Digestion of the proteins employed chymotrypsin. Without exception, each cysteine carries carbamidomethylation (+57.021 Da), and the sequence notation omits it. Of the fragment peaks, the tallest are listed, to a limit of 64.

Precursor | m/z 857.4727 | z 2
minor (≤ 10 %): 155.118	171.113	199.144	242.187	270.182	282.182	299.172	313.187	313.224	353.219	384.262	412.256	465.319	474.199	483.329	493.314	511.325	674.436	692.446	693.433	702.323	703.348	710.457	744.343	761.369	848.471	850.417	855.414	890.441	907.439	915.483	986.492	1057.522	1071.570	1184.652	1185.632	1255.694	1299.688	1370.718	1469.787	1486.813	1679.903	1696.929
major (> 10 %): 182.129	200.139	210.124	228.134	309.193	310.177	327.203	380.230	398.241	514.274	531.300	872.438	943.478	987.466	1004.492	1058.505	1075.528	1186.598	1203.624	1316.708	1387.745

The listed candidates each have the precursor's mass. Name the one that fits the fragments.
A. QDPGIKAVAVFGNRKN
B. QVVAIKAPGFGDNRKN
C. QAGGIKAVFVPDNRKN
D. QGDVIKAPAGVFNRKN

B, sequence QVVAIKAPGFGDNRKN. Looking at matched b and y ions, we get 1 for A, 15 for B, 1 for C and 1 for D.

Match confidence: confident, 99%
Marked peaks: 171.113 (int VA); 199.144 (int VV); 200.139 (a2); 210.124 (b2-H2O); 228.134 (b2); 242.187 (int IK); 270.182 (int VVA); 309.193 (b3-H2O); 310.177 (b3-NH3); 313.224 (int AIK); 327.203 (b3); 380.230 (b4-H2O); 384.262 (int AIKA); 398.241 (b4); 474.199 (int PGFGD); 483.329 (a5); 493.314 (b5-H2O); 511.325 (b5); 514.274 (y4-NH3); 531.300 (y4); 692.446 (b7-H2O); 693.433 (b7-NH3); 703.348 (y6); 710.457 (b7); 848.471 (parent-H2O 2+); 850.417 (y7); 907.439 (y8); 987.466 (y9-NH3); 1004.492 (y9); 1057.522 (y10-H2O); 1058.505 (y10-NH3); 1075.528 (y10); 1186.598 (y11-NH3); 1203.624 (y11); 1299.688 (y12-NH3); 1316.708 (y12); 1370.718 (y13-NH3); 1387.745 (y13); 1469.787 (y14-NH3); 1486.813 (y14)